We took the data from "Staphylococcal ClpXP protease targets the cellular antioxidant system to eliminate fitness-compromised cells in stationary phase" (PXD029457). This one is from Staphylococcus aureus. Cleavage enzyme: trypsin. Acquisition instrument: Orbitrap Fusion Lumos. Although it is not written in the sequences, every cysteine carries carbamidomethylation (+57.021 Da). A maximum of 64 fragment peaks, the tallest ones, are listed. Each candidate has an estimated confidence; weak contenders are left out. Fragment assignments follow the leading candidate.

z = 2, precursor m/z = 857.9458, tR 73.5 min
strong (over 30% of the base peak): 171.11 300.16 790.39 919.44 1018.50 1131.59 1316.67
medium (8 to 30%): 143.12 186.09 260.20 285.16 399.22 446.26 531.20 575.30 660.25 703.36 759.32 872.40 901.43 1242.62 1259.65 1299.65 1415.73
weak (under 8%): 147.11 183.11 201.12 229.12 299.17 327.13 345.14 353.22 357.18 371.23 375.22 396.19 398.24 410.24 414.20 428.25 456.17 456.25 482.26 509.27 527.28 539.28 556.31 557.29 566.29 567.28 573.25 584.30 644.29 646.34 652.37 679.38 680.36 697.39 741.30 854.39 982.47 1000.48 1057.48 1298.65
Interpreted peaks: 147.11 y1 +K, 260.20 y2 +I, 375.22 y3 +D, 446.26 y4 +A, 575.30 y5 +E, 646.34 y6 +A, 703.36 y7 +G, 790.39 y8 +S, 919.44 y9 +E, 1018.50 y10 +V, 1131.59 y11 +I, 566.29 y11^2, 1259.65 y12 +Q, 1316.67 y13 +G, 1415.73 y14 +V, 171.11 b2 +GL, 300.16 b3 +E, 399.22 b4 +V, 456.25 b5 +G, 584.30 b6 +Q, 697.39 b7 +I, 428.25 y4-18, 557.29 y5-18, 901.43 y9-18, 1242.62 y12-17, 1298.65 y13-18, 1299.65 y13-17, 567.28 b6-17, 679.38 b7-18, 680.36 b7-17, 143.12 a2, 371.23 a4, 556.31 a6, 186.09 int GQ, 201.12 int EV-28, 229.12 int EV, 285.16 int VGQ, 299.17 int GQI, 345.14 int ESGA, 398.24 int VGQI, 414.20 int EVGQ
Candidates, best first:
- GLEVGQIVESGAEADIK, 99%
Modifications: none
Elemental formula: C73H123N19O28
Precursor mass error: -0.8 ppm
Protein: Large ribosomal subunit protein uL2 (rplB, P60431)
Position in protein: 109-125
Protein's organism: Staphylococcus aureus
Order not shown by the fragments: G1-L2